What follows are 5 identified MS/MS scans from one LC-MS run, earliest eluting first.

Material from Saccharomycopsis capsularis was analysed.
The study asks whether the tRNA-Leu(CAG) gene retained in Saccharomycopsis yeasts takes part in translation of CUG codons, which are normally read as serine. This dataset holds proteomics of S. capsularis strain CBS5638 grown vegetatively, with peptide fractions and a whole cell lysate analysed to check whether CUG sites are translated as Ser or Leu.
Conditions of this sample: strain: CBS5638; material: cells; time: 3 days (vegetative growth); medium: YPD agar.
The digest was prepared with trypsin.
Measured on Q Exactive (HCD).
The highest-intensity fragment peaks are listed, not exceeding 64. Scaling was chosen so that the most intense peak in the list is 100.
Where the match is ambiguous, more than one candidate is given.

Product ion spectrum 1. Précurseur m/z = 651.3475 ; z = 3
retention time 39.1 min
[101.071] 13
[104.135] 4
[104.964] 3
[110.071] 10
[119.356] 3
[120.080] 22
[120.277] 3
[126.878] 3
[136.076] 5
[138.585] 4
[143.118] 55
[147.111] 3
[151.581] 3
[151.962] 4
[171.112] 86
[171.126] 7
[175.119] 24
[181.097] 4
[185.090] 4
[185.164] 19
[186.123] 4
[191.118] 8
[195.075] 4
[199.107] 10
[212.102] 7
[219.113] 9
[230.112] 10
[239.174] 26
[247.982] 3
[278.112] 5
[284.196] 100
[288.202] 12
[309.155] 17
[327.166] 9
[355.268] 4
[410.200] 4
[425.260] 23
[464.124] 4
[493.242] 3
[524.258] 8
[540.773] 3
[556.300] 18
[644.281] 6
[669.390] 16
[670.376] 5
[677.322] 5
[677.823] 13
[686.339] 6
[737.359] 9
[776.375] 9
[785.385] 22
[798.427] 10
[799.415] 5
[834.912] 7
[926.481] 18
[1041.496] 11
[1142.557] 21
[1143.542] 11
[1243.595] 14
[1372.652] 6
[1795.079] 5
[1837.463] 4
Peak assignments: y_1+ +R = 175.12 | y_2+ +I = 288.20 | y_3+ +H = 425.26 | y_4+ +M = 556.30 | y_5+ +L = 669.39 | y_6+ +E = 798.43 | y_7+ +Q = 926.48 | y_9+ +TD = 1142.56 | y_10+ +T = 1243.60 | y_11++ +Q = 686.34 | y_13++ +PT = 785.39 | y_14++ +V = 834.91 | b_2+ +GL = 171.11 | b_3+ +L = 284.20 | y_11-H2O++ = 677.32 | y_11-NH3++ = 677.82 | y_13-H2O++ = 776.38 | a_2+ = 143.12 | int. PT-H2O = 181.10 | int. PT = 199.11 | int. TQ-H2O = 212.10 | int. TQ = 230.11 | int. PTQ-H2O = 309.16 | int. PTQ = 327.17 | immonium Q = 101.07 | immonium H = 110.07
Best match: GLLVPTQTTDQELMHIR (confident)
Molecular formula: C84H142N24O27S | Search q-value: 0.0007 | Protein match: Eukaryotic translation initiation factor 6 (TIF6, A0AAV5QX28) | Position in protein: 69-85 | Measured neutral mass: 1951.021 Da

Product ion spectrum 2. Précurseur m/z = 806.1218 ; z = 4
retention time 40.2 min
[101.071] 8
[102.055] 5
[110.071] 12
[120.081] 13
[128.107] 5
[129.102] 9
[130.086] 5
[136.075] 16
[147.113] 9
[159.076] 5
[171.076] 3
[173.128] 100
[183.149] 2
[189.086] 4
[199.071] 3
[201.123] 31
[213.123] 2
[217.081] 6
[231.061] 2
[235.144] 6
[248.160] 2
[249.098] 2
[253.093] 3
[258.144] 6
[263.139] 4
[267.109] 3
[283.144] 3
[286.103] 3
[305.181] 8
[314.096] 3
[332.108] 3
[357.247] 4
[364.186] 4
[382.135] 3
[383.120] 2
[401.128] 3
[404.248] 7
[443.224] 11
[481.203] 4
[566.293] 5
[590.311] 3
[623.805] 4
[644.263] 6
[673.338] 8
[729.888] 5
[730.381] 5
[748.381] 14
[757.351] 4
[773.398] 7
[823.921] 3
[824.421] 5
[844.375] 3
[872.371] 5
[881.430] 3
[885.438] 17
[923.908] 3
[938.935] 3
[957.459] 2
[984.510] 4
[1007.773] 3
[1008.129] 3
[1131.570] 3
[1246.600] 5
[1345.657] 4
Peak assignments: y_1+ +K = 147.11 | y_2+ +T = 248.16 | y_3+ +G = 305.18 | y_4+ +V = 404.25 | y_6+ +GE = 590.31 | y_8+ +GT = 748.38 | y_9+ +H = 885.44 | y_9++ = 443.22 | y_10+ +V = 984.51 | y_11+ +F = 1131.57 | y_11++ = 566.29 | y_12+ +D = 1246.60 | y_12++ = 623.81 | y_13+ +V = 1345.66 | y_13++ = 673.34 | y_14++ +I = 729.89 | y_15++ +S = 773.40 | y_16++ +T = 823.92 | y_17++ +D = 881.43 | y_18++ +D = 938.94 | b_2+ +TV = 201.12 | b_3+ +Y = 364.19 | b_7+ = 844.38 | b_8+ +I = 957.46 | y_1-H2O+ = 129.10 | y_1-NH3+ = 130.09 | y_5-H2O++ = 258.14 | a_2+ = 173.13 | int. GT = 159.08 | int. TS-H2O = 171.08 | int. TS = 189.09 | int. SE-H2O = 199.07 | int. SE = 217.08 | int. DD = 231.06 | int. VY-CO = 235.14 | int. EH-H2O = 249.10 | int. HD = 253.09 | int. VY = 263.14 | int. EH = 267.11 | int. SED-H2O = 314.10 | int. SED = 332.11 | int. EHD = 382.14 | int. VEHD = 481.20 | immonium E = 102.06 | immonium H = 110.07 | immonium F = 120.08 | immonium Y = 136.08 | y_16++ isotope = 824.42
Best match: TVYVEHDIDGSEDDTSIVDFVHGTGEVGTK (confident)
Molecular formula: C138H209N35O54 | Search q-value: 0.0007 | Protein match: Translation elongation factor EF-3 (DASC09_002270, A0AAV5QDZ7) | Position in protein: 493-522 | Measured neutral mass: 3220.458 Da

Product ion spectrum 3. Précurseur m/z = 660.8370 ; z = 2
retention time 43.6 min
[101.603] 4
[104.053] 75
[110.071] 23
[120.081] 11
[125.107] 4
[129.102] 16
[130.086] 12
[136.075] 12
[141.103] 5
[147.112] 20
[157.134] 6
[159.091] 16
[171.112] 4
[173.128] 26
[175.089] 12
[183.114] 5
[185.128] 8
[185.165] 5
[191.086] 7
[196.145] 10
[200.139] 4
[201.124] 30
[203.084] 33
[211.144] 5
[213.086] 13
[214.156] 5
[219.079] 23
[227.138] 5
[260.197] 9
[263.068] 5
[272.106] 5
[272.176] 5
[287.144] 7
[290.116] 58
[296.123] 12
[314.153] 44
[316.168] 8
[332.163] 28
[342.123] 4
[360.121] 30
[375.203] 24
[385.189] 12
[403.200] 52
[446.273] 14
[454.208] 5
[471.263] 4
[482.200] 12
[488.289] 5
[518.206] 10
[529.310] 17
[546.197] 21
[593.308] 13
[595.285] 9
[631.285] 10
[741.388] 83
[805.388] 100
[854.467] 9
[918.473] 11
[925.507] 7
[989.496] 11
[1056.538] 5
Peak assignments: y_1+ +K = 147.11 | y_2+ +I = 260.20 | y_3+ +W = 446.27 | y_4+ +M[+15.9949] = 593.31 | y_6+ +PD = 805.39 | y_7+ +I = 918.47 | y_8+ +A = 989.50 | b_2+ +LS = 201.12 | b_3+ +M = 332.16 | b_4+ +A = 403.20 | y_1-H2O+ = 129.10 | y_1-NH3+ = 130.09 | y_4-CH4SO+ = 529.31 | y_6-CH4SO+ = 741.39 | y_8-CH4SO+ = 925.51 | y_10-H2O++ = 595.29 | b_2-H2O+ = 183.11 | b_3-H2O+ = 314.15 | b_4-H2O+ = 385.19 | a_2+ = 173.13 | a_4+ = 375.20 | int. AI-CO = 157.13 | int. MA-CO = 175.09 | int. AI = 185.13 | int. SM-CO = 191.09 | int. MA = 203.08 | int. IP = 211.14 | int. PD = 213.09 | int. SM = 219.08 | int. DM[+15.9949] = 263.07 | int. SMA-H2O = 272.11 | int. SMA = 290.12 | int. MAI = 316.17 | int. PDM[+15.9949] = 360.12 | int. PDM[+15.9949]W = 546.20 | immonium M = 104.05 | immonium W = 159.09
Best match: LSMAIPDM[+15.9949]WIK (confident)
Molecular formula: C60H97N13O16S2 | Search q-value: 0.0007 | Protein match: 1,4-alpha-glucan-branching enzyme (DASC09_010600, A0AAV5QH05) | Position in protein: 434-444 | Measured neutral mass: 1319.659 Da

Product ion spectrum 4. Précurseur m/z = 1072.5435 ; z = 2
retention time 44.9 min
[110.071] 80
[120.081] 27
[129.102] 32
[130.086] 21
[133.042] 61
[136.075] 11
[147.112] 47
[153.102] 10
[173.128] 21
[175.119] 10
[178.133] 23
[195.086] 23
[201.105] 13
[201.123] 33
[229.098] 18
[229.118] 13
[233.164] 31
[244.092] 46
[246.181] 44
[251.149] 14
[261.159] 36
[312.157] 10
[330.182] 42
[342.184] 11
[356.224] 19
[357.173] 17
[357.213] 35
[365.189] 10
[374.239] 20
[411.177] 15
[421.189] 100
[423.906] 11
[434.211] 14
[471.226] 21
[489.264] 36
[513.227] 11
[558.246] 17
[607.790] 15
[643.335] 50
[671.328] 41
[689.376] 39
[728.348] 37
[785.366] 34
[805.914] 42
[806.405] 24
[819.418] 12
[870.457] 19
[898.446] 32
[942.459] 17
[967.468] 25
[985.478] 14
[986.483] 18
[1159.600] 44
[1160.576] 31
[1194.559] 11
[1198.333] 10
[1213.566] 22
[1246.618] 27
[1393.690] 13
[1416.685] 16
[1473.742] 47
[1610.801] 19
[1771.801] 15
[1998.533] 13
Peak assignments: y_1+ +K = 147.11 | y_2+ +V = 246.18 | y_3+ +Q = 374.24 | y_4+ +D = 489.26 | y_6+ +SI = 689.38 | y_10+ = 1159.60 | y_11+ +S = 1246.62 | y_14+ +GGL = 1473.74 | y_15+ +H = 1610.80 | y_15++ = 805.91 | y_17++ +C[+57.0215]L = 942.46 | b_2+ +IF = 261.16 | b_3+ +C[+57.0215] = 421.19 | b_5+ +LH = 671.33 | b_6+ +G = 728.35 | b_7+ +G = 785.37 | b_8+ +L = 898.45 | b_9+ +S = 985.48 | b_11+ +PM = 1213.57 | y_1-H2O+ = 129.10 | y_1-NH3+ = 130.09 | y_3-H2O+ = 356.22 | y_3-NH3+ = 357.21 | b_9-H2O+ = 967.47 | b_15-H2O++ = 819.42 | a_2+ = 233.16 | a_5+ = 643.34 | a_8+ = 870.46 | int. LS-CO = 173.13 | int. HG = 195.09 | int. PM-CO = 201.11 | int. LS = 201.12 | int. PM = 229.10 | int. ID = 229.12 | int. DQ = 244.09 | int. LH = 251.15 | int. PMI = 342.18 | int. IDQ = 357.17 | int. LHGG = 365.19 | int. C[+57.0215]LH = 411.18 | int. PMIE = 471.23 | int. FC[+57.0215]LH = 558.25 | immonium H = 110.07 | immonium F = 120.08 | immonium C(cam) = 133.04 | b_9+ isotope = 986.48
Best match: IFC[+57.0215]LHGGLSPMIESIDQVK (confident)
Molecular formula: C95H154N24O28S2 | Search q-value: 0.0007 | Protein match: Serine/threonine-protein phosphatase (DASC09_059410, A0AAV5QVZ6) | Position in protein: 210-228 | Measured neutral mass: 2143.072 Da

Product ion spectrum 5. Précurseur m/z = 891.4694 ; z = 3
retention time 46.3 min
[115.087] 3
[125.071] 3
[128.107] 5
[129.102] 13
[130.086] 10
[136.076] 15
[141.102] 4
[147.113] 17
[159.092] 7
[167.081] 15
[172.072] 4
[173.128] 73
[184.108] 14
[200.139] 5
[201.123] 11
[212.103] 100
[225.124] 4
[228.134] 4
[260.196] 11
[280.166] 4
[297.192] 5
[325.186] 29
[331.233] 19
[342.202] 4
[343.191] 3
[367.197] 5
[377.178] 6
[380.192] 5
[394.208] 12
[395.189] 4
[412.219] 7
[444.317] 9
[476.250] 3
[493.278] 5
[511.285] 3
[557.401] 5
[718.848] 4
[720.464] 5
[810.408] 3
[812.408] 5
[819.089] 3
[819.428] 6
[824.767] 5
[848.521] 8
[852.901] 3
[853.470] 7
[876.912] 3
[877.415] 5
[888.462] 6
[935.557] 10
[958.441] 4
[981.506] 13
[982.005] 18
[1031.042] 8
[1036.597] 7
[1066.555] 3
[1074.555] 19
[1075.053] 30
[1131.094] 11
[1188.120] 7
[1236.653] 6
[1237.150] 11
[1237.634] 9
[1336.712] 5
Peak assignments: y_1+ +K = 147.11 | y_2+ +L = 260.20 | y_3+ +A = 331.23 | y_8+ = 848.52 | y_9+ +S = 935.56 | y_10+ +T = 1036.60 | y_16++ = 810.41 | y_17++ +R = 888.46 | y_18++ +W = 981.51 | y_19++ +V = 1031.04 | y_20++ +S = 1074.56 | y_21++ +L = 1131.09 | y_22++ +N = 1188.12 | y_23++ +P = 1236.65 | y_23+++ = 824.77 | b_2+ +SI = 201.12 | b_4+ +PN = 412.22 | b_12+ = 1336.71 | y_1-H2O+ = 129.10 | y_1-NH3+ = 130.09 | b_3-H2O+ = 280.17 | b_4-H2O+ = 394.21 | b_4-NH3+ = 395.19 | a_2+ = 173.13 | int. GN = 172.07 | int. PN-CO = 184.11 | int. NL-CO = 200.14 | int. PN = 212.10 | int. NL = 228.13 | int. IPN = 325.19 | int. PNLSV = 511.29 | immonium Y = 136.08 | immonium W = 159.09 | y_18++ isotope = 982.01 | y_20++ isotope = 1075.05 | y_23++ isotope = 1237.15
Best match: SIPNLSVWRPADGNETSAAYLVALK (confident)
Molecular formula: C120H190N32O37 | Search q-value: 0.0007 | Protein match: Transketolase (DASC09_018820, A0AAV5QIC9) | Position in protein: 487-511 | Measured neutral mass: 2671.386 Da